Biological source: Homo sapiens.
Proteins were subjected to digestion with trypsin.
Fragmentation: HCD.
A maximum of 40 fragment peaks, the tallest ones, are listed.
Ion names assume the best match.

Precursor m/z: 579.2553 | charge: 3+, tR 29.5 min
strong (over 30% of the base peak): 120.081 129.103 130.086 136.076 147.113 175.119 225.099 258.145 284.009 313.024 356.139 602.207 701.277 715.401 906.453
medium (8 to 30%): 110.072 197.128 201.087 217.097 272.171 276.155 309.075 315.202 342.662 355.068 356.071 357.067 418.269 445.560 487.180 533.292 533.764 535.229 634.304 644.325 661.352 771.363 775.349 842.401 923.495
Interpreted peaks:
147.113	y1 +K
418.269	y4 +SAI
533.292	y5 +D
661.352	y6 +Q
906.453	y9 +GST
225.099	b2 +SH
356.139	b3 +M
487.180	b4 +M
602.207	b5 +D
701.277	b6 +V
129.103	y1-H2O
130.086	y1-NH3
258.145	y5-H2O^2+
644.325	y6-NH3
110.072	imm. H
Peptide matches:
#1 SHMMDVQ[Deamidated]GSTQDSAIK | 75%
#2 SHMMDVQGSTQDSAIK picked at isotope +1 | 15%
Species: Homo sapiens